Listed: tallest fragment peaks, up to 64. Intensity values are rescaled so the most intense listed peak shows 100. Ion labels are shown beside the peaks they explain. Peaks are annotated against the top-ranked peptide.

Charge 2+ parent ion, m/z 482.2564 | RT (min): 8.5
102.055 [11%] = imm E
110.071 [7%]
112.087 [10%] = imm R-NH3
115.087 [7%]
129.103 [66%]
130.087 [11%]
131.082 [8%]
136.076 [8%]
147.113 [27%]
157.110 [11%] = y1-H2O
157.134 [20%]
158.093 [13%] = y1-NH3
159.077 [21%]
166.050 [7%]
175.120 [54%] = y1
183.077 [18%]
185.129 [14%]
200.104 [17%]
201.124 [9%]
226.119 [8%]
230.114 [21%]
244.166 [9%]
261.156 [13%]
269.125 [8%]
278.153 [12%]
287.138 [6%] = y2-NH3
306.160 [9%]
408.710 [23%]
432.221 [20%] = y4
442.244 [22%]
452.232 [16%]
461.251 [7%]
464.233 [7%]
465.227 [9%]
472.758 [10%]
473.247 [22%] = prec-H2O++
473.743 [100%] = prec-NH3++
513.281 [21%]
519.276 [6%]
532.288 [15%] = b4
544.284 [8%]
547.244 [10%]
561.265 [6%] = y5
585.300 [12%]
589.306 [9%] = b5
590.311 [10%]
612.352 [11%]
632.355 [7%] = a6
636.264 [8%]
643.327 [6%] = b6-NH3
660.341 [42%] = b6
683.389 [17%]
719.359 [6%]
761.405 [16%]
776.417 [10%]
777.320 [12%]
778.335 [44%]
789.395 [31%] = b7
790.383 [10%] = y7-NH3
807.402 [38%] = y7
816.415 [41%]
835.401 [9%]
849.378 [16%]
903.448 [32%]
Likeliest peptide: RFVEGAER, 99%
Precursor mass error: +5.0 ppm
Matched intensity: 37%
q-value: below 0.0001
Taxon: Nitratidesulfovibrio vulgaris
Measured neutral mass: 962.498 Da
Residues whose order the peaks leave open: F2-V3
Likely also present: RVADAVAKQDDMK (3+), giving y1 147.113, y2 278.153, b4 442.244, b5 513.281, b6 612.352, y5 636.264, b7 683.389, y7 835.401

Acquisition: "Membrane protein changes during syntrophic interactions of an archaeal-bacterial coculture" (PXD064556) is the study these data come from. Species listed for the study: Nitratidesulfovibrio vulgaris str. Hildenborough and Methanococcus maripaludis S2. Recorded for this sample: material: whole cells; medium: CCMA medium, anaerobic, 37 °C; time: stationary phase. Proteolysis: trypsin. Acquired on Orbitrap Exploris 480 with HCD.